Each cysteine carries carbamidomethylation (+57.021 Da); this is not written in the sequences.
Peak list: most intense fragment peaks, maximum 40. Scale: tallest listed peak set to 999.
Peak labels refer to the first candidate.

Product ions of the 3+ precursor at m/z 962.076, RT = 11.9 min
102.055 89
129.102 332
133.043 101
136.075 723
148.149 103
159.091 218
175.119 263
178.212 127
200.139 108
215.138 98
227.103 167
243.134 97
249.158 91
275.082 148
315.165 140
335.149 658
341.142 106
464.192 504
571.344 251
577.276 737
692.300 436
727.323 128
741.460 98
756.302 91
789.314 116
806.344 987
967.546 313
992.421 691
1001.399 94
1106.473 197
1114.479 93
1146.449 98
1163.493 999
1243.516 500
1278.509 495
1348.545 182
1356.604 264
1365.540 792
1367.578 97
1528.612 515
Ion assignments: 1163.493 -> y9 | 806.344 -> y6 | 1365.540 -> y11 | 577.276 -> y4 | 136.075 -> Y immonium | 992.421 -> y7 | 335.149 -> y2 | 1528.612 -> y12 | 464.192 -> y3 | 1243.516 -> b11 | 1278.509 -> y10 | 692.300 -> y5 | 1356.604 -> b12 | 175.119 -> y1 | 159.091 -> W immonium | 1106.473 -> y8 | 227.103 -> int PE | 275.082 -> int NC | 315.165 -> b3 | 727.323 -> b7 | 789.314 -> y6-NH3 | 200.139 -> b2 | 341.142 -> int PEN | 133.043 -> C(cam) immonium | 1146.449 -> y9-NH3 | 215.138 -> int LE-CO | 243.134 -> int LE | 1001.399 -> b9 | 1114.479 -> b10 | 756.302 -> y12-NH3++ | 102.055 -> E immonium
Proposed sequence: AKDEGPENCLEIYSDGNWNDIECR, near certain
Modified residues: only the fixed ones; Theoretical neutral mass: 2883.2076 Da; Explained intensity: 87%; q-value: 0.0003; Observed mass: 2883.206 Da; Order not shown by the fragments: A1-K2, E4-E7, N8-C9

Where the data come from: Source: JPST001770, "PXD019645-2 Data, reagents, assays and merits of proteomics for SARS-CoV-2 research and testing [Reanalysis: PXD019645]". The study provides deep-scale proteomes of cell lines used in SARS-CoV-2 research (Calu-3, Caco-2, ACE2-transfected A549 and Vero E6) and follows proteome changes in Vero E6 cells on viral infection. It also builds spectral libraries for DIA and PRM assays of SARS-CoV-2 proteins. Digestion enzyme: trypsin. Instrument of acquisition: Orbitrap Fusion Lumos.